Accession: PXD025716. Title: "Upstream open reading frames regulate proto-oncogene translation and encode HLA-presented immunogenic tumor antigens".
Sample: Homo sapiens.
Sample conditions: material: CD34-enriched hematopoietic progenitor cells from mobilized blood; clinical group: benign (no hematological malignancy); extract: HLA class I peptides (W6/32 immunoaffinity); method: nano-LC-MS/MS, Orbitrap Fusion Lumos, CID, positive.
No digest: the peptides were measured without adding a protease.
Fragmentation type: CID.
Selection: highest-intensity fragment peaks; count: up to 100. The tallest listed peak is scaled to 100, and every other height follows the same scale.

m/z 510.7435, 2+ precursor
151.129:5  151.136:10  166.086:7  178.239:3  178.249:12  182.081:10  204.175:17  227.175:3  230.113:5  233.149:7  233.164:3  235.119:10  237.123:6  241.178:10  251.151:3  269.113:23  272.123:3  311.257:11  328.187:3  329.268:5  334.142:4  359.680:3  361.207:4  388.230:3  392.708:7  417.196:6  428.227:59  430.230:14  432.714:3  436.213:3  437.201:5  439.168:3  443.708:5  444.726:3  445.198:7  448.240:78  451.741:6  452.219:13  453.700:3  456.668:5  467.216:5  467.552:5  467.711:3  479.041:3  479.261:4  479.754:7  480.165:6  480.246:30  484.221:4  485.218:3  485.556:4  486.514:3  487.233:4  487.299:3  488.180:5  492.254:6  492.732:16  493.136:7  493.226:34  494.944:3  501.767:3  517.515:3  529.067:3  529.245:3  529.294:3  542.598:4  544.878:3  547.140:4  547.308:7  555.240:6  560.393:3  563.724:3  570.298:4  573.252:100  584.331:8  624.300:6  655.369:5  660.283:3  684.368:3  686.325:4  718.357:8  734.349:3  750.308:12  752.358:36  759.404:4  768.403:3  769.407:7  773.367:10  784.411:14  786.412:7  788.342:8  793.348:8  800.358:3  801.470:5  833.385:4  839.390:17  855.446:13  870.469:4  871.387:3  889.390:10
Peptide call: TQDEVSQTL - secure, 99%
Elemental formula: C41H69N11O19; Calculated mass: 1019.4771 Da; Taxon: Homo sapiens; Residues the ladder does not order: T1-Q2, D3-E4
What each peak is: b5 (573.25); y4 (448.24); y4-H2O (430.23); b8 (889.39); y7-H2O (773.37); b7 (788.34); y5 (547.31); y2 (233.15); b5-H2O (555.24); b2 (230.11); y3 (361.21); y5-H2O (529.29); b6 (660.28); b8-H2O (871.39)